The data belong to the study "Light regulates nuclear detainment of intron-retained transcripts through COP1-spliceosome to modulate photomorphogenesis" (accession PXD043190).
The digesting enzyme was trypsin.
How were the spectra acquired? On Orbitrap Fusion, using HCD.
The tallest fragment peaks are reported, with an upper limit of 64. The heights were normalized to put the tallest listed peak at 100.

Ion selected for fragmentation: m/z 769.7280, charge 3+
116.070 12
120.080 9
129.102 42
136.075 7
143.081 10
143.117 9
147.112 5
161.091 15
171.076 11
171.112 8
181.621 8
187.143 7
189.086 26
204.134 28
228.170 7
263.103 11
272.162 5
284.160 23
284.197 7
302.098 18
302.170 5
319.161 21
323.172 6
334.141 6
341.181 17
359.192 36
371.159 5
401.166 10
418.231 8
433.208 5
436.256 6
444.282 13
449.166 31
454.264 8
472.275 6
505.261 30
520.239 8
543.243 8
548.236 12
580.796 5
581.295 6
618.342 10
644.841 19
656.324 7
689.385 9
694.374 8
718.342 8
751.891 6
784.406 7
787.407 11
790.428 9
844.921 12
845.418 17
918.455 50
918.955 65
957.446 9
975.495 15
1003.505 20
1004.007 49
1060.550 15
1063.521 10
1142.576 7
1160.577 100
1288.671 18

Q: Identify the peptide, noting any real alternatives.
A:
* STLGIFDADVKPSGETAISVDGK	firm

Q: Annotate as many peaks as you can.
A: 147.11 -> y1+, 204.13 -> y2+, 319.16 -> y3+, 418.23 -> y4+, 505.26 -> y5+, 618.34 -> y6+, 689.39 -> y7+, 790.43 -> y8+, 1063.52 -> y11+, 1160.58 -> y12+, 580.80 -> y12++, 1288.67 -> y13+, 644.84 -> y13++, 694.37 -> y14++, 751.89 -> y15++, 787.41 -> y16++, 844.92 -> y17++, 918.46 -> y18++, 1003.51 -> y20++, 189.09 -> b2+, 302.17 -> b3+, 359.19 -> b4+, 472.28 -> b5+, 845.42 -> b17++, 129.10 -> y1-H2O+, 1142.58 -> y12-H2O+, 171.08 -> b2-H2O+, 284.16 -> b3-H2O+, 341.18 -> b4-H2O+, 454.26 -> b5-H2O+, 161.09 -> a2+, 444.28 -> a5+, 143.12 -> internal LG-CO, 171.11 -> internal LG, 228.17 -> internal VK, 263.10 -> internal FD, 272.16 -> internal TLG, 284.20 -> internal LGI, 302.10 -> internal DAD, 334.14 -> internal FDA, 401.17 -> internal DADV, 433.21 -> internal GIFD, 449.17 -> internal FDAD, 543.24 -> internal PSGETA, 120.08 -> immonium F, 581.30 -> y12++ isotope, 918.96 -> y18++ isotope

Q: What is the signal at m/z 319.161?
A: For m/z 319.161, the assignment is y3+: the last 3 residues (DGK), charge 1+.